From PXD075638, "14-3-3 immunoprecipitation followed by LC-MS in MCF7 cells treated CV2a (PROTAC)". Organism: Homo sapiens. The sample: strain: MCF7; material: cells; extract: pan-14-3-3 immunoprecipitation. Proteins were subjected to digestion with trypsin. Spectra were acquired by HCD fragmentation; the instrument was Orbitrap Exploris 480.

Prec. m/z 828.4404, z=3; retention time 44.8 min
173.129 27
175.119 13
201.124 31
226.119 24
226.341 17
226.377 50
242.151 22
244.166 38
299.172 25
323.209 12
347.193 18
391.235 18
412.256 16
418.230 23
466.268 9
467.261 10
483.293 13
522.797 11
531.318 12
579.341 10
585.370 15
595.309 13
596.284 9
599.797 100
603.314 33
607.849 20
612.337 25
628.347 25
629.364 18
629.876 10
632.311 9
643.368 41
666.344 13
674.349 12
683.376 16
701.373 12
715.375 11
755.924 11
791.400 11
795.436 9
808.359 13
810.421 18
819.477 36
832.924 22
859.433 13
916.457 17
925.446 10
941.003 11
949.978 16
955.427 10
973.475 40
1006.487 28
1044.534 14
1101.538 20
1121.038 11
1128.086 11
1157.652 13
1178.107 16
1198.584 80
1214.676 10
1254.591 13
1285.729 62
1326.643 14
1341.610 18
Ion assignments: 244.166 y2; 391.235 y3; 603.314 y5; 674.349 y6; 859.433 y9; 916.457 y10; 973.475 y11; 1101.538 y13; 1198.584 y14; 599.797 y14²⁺; 1326.643 y16; 832.924 y20²⁺; 949.978 y22²⁺; 1178.107 y26²⁺; 819.477 b7; 522.797 b10²⁺; 579.341 b11²⁺; 607.849 b12²⁺; 1285.729 b13; 643.368 b13²⁺; 755.924 b16²⁺; 941.003 b22²⁺; 683.376 b14-NH3²⁺; 226.119 internal PGA; 242.151 internal GAL; 299.172 internal GALG; 467.261 internal PGALGA
Sequence: KTELLPHPGALGAPGAGGGGAAPDFPK 0.99
Backbone bonds with an ion: 15 of 26
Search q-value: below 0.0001
Taxon: Homo sapiens
Measured neutral mass: 2482.299 Da
Order not fixed by the main ion series: T2-L5, P6-H7, P8-A10, G15-A16, G19-A21, P23-D24, P26-K27